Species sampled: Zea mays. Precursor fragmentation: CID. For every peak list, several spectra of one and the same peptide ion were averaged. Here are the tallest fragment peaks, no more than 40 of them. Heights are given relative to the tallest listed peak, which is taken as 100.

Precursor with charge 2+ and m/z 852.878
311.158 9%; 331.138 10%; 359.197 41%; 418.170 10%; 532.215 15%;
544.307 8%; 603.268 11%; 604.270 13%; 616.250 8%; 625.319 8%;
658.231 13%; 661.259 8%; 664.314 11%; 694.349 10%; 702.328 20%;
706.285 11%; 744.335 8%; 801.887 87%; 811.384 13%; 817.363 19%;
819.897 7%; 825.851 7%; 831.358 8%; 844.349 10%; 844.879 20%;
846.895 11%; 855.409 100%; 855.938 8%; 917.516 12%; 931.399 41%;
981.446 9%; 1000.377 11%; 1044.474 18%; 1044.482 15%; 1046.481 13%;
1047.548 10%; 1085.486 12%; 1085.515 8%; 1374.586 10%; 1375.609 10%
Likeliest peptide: C(+57.02)GLSNELNDVDEPSR
Reliability: very strong, 99%
Calculated monoisotopic mass: 1703.7421 Da | Intensity explained: 34% | Bond coverage: 10 of 14
Matched peaks: b3 = 331.138, y3 = 359.197, b4 = 418.170, b5 = 532.215, y5 = 603.268, b6 = 661.259, y6 = 702.328, y13^2+ = 744.335, y7 = 817.363, precursor-NH3^2+ = 844.349, y8 = 931.399, y9 = 1044.482, y12 = 1374.586, y12 M+1 = 1375.609